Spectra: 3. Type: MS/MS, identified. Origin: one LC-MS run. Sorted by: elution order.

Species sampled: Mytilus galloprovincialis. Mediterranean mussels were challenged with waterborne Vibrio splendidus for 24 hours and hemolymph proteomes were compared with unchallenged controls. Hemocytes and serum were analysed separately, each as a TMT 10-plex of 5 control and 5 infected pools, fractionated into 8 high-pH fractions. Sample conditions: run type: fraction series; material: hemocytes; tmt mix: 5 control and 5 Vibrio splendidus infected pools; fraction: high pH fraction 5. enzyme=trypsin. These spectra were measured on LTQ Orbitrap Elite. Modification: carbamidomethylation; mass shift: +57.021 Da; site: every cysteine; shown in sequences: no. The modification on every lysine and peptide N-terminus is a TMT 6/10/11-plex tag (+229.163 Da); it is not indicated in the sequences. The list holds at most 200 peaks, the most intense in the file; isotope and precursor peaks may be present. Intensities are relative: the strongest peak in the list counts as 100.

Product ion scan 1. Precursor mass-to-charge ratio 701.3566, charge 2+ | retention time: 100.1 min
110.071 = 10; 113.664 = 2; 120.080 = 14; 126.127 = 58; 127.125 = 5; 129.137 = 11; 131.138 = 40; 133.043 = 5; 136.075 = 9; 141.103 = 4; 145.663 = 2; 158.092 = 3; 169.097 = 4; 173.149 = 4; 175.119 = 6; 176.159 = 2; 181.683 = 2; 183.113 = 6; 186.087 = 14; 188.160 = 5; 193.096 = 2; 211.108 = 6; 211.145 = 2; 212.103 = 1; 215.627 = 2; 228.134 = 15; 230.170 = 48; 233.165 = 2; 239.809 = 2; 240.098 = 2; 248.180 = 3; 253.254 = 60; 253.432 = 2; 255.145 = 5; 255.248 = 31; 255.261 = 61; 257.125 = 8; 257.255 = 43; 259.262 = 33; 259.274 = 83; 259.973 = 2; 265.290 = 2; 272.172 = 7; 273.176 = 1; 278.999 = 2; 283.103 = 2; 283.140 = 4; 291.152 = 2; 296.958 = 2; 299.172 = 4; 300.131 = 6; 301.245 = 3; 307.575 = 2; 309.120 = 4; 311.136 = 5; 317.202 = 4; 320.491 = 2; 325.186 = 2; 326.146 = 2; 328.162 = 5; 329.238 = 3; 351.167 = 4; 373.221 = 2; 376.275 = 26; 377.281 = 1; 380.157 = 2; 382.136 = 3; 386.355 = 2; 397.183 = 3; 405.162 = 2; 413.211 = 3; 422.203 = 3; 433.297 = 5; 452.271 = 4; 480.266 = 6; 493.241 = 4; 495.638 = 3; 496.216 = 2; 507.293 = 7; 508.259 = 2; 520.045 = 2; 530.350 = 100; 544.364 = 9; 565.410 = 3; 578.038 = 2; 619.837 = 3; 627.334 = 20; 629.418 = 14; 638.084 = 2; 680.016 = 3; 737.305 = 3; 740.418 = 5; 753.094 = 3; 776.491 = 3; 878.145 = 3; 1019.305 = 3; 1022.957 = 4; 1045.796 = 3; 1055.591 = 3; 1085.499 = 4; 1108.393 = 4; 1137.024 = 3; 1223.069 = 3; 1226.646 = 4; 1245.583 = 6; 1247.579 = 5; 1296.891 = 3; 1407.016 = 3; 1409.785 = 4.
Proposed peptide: SYFICETPR (85%)
Calculated mass: 1400.6961 Da
Precursor mass error: +1.8 ppm
Source protein: Neurotrypsin (MGAL_10B004920, A0A8B6GBY5)
Peak annotations:
  126.127 tag reporter
  230.170 whole tag
  131.138 tag reporter
  627.334 b3
  120.080 immonium F
  129.137 tag reporter
  136.075 immonium Y
  272.172 y2
  480.266 b2
  175.119 y1
  740.418 b4
  127.125 tag reporter
  133.043 immonium C(cam)
  255.145 y2-NH3
  452.271 a2
  317.202 b1
  1085.499 y8
  158.092 y1-NH3
  373.221 y3
  273.176 y2 isotope

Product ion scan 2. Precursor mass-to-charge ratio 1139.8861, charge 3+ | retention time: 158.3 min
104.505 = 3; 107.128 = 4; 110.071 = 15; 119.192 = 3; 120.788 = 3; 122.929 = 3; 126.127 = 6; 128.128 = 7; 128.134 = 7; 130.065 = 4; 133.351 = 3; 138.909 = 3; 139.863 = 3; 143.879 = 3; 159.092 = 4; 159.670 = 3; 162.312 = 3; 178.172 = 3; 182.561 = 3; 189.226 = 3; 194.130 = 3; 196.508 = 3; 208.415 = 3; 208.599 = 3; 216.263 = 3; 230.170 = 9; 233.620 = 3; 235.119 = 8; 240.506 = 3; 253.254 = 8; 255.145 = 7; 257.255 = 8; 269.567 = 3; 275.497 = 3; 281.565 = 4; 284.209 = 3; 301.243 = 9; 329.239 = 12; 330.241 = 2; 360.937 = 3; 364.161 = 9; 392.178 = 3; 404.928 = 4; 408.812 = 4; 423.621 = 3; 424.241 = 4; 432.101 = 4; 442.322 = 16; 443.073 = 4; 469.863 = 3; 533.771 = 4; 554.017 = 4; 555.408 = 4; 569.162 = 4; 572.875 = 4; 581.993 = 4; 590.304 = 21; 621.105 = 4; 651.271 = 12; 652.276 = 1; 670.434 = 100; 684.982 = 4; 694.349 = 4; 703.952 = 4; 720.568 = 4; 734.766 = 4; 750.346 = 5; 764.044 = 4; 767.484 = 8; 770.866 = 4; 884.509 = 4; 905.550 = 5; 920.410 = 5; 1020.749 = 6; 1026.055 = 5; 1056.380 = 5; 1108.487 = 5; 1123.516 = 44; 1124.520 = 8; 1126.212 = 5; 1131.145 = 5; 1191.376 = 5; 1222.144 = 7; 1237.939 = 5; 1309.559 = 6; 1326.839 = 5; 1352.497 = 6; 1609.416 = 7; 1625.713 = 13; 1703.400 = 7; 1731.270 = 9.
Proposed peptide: VILDPHEATDVTSWGNCAVPYASDGNFPR (90%)
Calculated mass: 3416.6298 Da
Precursor mass error: +1.9 ppm
Source protein: PFL domain-containing protein (MGAL_10B084225, A0A8B6H7L8)
Peak annotations:
  670.434 b4
  1123.516 y10
  590.304 y5
  442.322 b2
  110.071 immonium H
  651.271 int. PHEATD
  329.239 b1
  301.243 a1
  230.170 whole tag
  364.161 int. PHE
  235.119 int. PH
  767.484 b5
  1124.520 y10 isotope
  128.134 tag reporter
  128.128 tag reporter
  255.145 y2-NH3
  126.127 tag reporter
  159.092 immonium W
  555.408 b3
  330.241 b1 isotope
  652.276 int. PHEATD isotope

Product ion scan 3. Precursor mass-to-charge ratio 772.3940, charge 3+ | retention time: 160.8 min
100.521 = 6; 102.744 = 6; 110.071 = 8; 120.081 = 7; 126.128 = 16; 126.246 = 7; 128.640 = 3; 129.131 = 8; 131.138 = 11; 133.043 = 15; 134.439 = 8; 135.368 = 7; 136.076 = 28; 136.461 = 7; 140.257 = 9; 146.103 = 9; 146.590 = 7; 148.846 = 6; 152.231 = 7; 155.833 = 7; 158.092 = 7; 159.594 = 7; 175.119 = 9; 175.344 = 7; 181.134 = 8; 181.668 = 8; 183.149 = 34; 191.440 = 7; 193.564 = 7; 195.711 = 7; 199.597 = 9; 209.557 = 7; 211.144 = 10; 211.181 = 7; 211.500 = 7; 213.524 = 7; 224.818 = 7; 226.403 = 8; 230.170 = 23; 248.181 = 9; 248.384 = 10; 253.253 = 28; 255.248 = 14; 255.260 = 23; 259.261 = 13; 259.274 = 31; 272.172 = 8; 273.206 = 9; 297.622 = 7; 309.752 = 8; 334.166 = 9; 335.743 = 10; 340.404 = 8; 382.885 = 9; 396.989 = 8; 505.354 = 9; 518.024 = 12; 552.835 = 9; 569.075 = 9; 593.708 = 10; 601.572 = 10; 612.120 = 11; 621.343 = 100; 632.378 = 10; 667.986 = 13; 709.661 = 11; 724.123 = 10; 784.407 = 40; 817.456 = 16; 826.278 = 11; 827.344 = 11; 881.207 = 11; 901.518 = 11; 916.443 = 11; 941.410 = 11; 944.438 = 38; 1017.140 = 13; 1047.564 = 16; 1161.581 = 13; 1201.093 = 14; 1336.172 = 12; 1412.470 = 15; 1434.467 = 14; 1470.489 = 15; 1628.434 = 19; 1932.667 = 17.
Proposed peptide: YIDYCPIDTQTSLMLPR (90%)
Calculated mass: 2314.1540 Da
Precursor mass error: +2.6 ppm
Source protein: VWFA domain-containing protein (MGAL_10B006511, A0A8B6CSF4)
Peak annotations:
  621.343 b3
  784.407 b4
  944.438 b5
  136.076 immonium Y
  230.170 whole tag
  817.456 y7
  126.128 tag reporter
  133.043 immonium C(cam)
  1161.581 y10
  916.443 a5
  131.138 tag reporter
  175.119 y1
  129.131 tag reporter
  272.172 y2
  158.092 y1-NH3